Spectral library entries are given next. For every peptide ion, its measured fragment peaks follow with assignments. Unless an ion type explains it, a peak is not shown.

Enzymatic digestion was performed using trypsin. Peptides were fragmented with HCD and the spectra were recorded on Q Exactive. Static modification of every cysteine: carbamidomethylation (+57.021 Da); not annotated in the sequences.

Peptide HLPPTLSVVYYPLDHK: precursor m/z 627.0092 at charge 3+
- 609.34,100 y5
- 136.08,84 immonium Y
- 284.17,65 y2
- 110.07,56 immonium H
- 728.41,48 b7-H2O
- 223.16,42 a2
- 772.40,36 y6
- 251.15,36 b2
- 364.71,32 b7-H2O++
- 746.42,31 b7
- 935.46,30 y7
- 496.28,29 int PPTLS
- 266.16,29 y2-H2O
- 591.32,26 y5-H2O
- 546.30,25 b5
- 845.49,24 b8
- 463.23,23 int PLDH
- 326.17,23 int PLD
- 296.16,21 int PPT
- 409.24,19 int LPPT
- 659.39,18 b6
- 253.09,17 int DH
- 595.35,16 int PPTLSV
- 129.10,16 y1-H2O
- 278.15,16 int PPT-H2O
- 528.29,15 b5-H2O
- 399.20,15 y3
- 159.11,14 int SV-CO
- 147.11,13 y1
- 944.56,12 b9
- 414.24,10 b8-H2O++
- 827.47,10 b8-H2O
- 235.14,10 int VY-CO
- 512.28,9 y4
- 225.10,8 int DH-CO
- 754.38,7 y6-H2O
- 263.14,7 int VY
- 187.11,7 int SV
- 305.17,6 y5++
- 373.71,6 b7++
- 366.18,6 int LDH
- 130.09,6 y1-NH3
- 817.49,5 a8
- 321.19,5 b6-H2O++
Assignment confidence: 0.99